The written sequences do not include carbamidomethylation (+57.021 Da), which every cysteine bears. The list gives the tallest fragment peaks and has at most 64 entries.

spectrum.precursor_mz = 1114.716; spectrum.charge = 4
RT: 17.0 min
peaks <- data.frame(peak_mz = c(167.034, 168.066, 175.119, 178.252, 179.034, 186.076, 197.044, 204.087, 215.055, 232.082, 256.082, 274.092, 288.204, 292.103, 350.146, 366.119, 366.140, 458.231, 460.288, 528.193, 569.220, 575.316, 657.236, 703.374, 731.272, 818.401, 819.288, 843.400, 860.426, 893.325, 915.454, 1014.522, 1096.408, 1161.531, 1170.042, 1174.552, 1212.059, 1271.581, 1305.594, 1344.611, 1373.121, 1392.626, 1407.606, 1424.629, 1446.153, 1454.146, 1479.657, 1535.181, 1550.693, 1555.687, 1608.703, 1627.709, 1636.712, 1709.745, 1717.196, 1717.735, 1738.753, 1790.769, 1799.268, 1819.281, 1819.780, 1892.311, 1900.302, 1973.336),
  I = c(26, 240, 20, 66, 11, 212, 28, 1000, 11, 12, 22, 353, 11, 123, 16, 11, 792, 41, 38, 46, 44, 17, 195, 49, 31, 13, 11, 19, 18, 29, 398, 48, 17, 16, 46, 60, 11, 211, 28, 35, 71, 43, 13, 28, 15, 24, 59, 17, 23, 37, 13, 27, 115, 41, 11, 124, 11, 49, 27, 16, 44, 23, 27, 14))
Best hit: GLTFQQNASSMCVPDQDTAIR carrying about 2117 Da of N-glycan of unsettled composition 90%
Measured neutral mass: 4454.835 Da
Fragment annotation: {"HexNAc-2H2O": 168.066, "y1": 175.119, "HexNAc-H2O": 186.076, "HexNAc": 204.087, "NeuAc-H2O": 274.092, "y2": 288.204, "NeuAc": 292.103, "HexHexNAc": 366.140, "y8++": 458.231, "y4": 460.288, "Hex2HexNAc": 528.193, "y5": 575.316, "HexHexNAcNeuAc": 657.236, "y6": 703.374, "y7": 818.401, "b8-NH3": 843.400, "b8": 860.426, "y8": 915.454, "y9": 1014.522, "Y0++": 1170.042, "y10": 1174.552, "Y1++": 1271.581, "y11": 1305.594, "Y2++": 1373.121, "y12": 1392.626, "b13-NH3": 1407.606, "b13": 1424.629, "Y3++": 1454.146, "y13": 1479.657, "Y4++": 1535.181, "y14": 1550.693, "b15": 1636.712}

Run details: The sample was taken from Homo sapiens. Proteins were cut into peptides with trypsin. The measurements used Orbitrap Fusion Lumos as the mass spectrometer and HCD for fragmentation.